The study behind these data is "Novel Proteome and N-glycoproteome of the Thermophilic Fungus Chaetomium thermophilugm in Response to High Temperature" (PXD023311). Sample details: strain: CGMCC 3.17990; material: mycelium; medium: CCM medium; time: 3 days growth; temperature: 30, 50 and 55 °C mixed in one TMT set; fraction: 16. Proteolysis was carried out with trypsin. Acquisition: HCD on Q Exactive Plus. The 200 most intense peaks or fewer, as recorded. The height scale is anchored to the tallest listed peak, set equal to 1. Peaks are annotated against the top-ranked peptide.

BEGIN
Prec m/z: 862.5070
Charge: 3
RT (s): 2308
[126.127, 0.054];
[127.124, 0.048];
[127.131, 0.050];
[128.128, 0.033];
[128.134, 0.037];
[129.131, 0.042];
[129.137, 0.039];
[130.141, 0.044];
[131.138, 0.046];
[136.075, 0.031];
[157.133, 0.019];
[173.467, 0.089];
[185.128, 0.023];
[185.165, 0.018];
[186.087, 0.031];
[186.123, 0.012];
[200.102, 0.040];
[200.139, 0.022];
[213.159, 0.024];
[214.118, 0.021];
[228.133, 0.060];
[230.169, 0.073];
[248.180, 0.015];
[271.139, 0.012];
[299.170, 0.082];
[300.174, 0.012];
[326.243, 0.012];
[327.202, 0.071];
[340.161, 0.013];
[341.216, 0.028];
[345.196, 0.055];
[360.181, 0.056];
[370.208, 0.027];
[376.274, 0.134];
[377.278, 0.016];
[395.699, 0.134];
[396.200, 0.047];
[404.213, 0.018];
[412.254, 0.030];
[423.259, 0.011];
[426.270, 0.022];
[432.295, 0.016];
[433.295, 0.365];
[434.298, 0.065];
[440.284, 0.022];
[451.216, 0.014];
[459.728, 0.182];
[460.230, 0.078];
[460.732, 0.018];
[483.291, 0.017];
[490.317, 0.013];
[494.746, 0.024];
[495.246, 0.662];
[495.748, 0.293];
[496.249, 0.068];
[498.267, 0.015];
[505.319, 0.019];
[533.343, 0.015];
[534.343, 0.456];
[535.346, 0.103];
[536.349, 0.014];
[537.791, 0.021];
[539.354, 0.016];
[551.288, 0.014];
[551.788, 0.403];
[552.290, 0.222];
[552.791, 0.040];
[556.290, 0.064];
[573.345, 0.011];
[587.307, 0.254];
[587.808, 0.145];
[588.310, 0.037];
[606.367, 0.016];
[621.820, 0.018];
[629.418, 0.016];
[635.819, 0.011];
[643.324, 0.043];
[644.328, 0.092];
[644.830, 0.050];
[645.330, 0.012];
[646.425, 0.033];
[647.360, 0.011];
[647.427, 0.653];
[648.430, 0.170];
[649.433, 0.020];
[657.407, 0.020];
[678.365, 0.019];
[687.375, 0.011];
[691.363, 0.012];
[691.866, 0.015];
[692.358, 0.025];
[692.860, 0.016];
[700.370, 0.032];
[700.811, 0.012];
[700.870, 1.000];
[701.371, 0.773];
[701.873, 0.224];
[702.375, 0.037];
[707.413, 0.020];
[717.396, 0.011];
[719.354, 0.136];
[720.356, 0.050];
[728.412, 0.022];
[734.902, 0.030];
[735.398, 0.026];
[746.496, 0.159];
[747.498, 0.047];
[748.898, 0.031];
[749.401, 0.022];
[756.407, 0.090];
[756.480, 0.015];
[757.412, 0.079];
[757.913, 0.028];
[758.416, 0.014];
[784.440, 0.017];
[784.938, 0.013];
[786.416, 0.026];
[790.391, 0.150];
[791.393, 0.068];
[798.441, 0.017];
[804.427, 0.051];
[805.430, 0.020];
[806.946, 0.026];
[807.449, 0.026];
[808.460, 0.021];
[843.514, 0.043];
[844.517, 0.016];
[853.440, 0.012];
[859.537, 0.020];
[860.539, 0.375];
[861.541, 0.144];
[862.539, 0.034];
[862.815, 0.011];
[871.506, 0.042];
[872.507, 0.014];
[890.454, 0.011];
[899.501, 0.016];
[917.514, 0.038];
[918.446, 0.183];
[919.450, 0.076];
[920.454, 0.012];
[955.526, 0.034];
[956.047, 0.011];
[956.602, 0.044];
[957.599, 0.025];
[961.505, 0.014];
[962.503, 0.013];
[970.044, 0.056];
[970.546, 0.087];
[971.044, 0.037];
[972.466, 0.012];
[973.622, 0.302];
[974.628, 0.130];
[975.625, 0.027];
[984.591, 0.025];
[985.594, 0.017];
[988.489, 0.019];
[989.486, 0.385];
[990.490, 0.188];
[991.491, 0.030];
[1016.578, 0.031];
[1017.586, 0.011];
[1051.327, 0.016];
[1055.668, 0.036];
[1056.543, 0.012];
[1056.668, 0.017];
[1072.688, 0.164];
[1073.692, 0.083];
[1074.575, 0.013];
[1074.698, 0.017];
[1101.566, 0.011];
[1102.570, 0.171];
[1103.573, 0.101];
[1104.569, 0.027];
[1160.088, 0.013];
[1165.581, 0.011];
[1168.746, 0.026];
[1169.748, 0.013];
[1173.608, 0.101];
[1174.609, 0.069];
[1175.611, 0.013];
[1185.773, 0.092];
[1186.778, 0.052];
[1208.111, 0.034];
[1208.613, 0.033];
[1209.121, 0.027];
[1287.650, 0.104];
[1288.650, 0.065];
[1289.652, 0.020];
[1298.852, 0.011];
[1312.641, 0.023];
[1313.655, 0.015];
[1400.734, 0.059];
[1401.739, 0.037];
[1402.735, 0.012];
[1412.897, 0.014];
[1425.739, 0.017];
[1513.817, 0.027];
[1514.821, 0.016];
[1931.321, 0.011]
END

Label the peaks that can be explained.
376.274 = y1+ +K[TMT6plex]; 433.295 = y2+ +G; 534.343 = y3+ +T; 647.427 = y4+ +I; 746.496 = y5+ +V; 860.539 = y6+ +N; 973.622 = y7+ +L; 1072.688 = y8+ +V; 1185.773 = y9+ +L; 1298.852 = y10+ +L; 1412.897 = y11+ +N; 345.196 = b1+ +[TMT6plex]-D; 556.290 = b3+ +PN; 719.354 = b4+ +Y; 790.391 = b5+ +A; 918.446 = b6+ +Q; 989.486 = b7+ +A; 1102.570 = b8+ +I; 1173.608 = b9+ +A; 1287.650 = b10+ +N; 1400.734 = b11+ +L; 1513.817 = b12+ +L; 629.418 = y4-H2O+; 843.514 = y6-NH3+; 956.602 = y7-NH3+; 1055.668 = y8-NH3+; 1168.746 = y9-NH3+; 972.466 = b7-NH3+; 691.363 = a4+; 890.454 = a6+; 1074.575 = a8+; 157.133 = int(AI-CO); 185.128 = int(AI); 185.165 = int(LV-CO); 186.087 = int(AN); 186.123 = int(NV-CO); 200.102 = int(AQ); 200.139 = int(NL-CO); 213.159 = int(LV); 214.118 = int(NV); 228.133 = int(NL); 271.139 = int(AQA); 299.170 = int(IAN); 326.243 = int(LLV); 327.202 = int(VLN); 341.216 = int(NLL); 370.208 = int(AIAN); 412.254 = int(IANL); 426.270 = int(VLNV); 440.284 = int(NLLV); 136.075 = immonium Y; 230.169 = whole tag; 126.127 = reporter ion; 127.124 = reporter ion; 127.131 = reporter ion; 128.128 = reporter ion; 128.134 = reporter ion; 129.131 = reporter ion; 129.137 = reporter ion; 130.141 = reporter ion; 131.138 = reporter ion; 300.174 = int(IAN) isotope; 377.278 = y1+ isotope; 434.298 = y2+ isotope; 535.346 = y3+ isotope; 536.349 = y3+ 2nd isotope; 648.430 = y4+ isotope; 649.433 = y4+ 2nd isotope; 720.356 = b4+ isotope; 747.498 = y5+ isotope; 791.393 = b5+ isotope; 844.517 = y6-NH3+ isotope; 861.541 = y6+ isotope; 862.539 = y6+ 2nd isotope; 919.450 = b6+ isotope; 920.454 = b6+ 2nd isotope; 957.599 = y7-NH3+ isotope; 974.628 = y7+ isotope; 975.625 = y7+ 2nd isotope; 990.490 = b7+ isotope; 991.491 = b7+ 2nd isotope; 1056.668 = y8-NH3+ isotope; 1073.692 = y8+ isotope; 1074.698 = y8+ 2nd isotope; 1103.573 = b8+ isotope; 1104.569 = b8+ 2nd isotope; 1169.748 = y9-NH3+ isotope; 1174.609 = b9+ isotope; 1175.611 = b9+ 2nd isotope; 1186.778 = y9+ isotope; 1288.650 = b10+ isotope; 1289.652 = b10+ 2nd isotope; 1401.739 = b11+ isotope; 1402.735 = b11+ 2nd isotope; 1514.821 = b12+ isotope

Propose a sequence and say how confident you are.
{"[TMT6plex]-DPNYAQAIANLLVLNVITGK[TMT6plex]": 0.99}

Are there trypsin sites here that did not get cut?
No missed cleavages.

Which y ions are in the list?
y1, y2, y3, y4, y5, y6, y7, y8, y9, y10 and y11.

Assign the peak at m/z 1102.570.
m/z 1102.570 is b8+: the first 8 residues (DPNYAQAI), charge 1+.

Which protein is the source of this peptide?
Coatomer subunit epsilon (CTHT_0052450, G0SDN9, Chaetomium thermophilum), residues 234 to 253.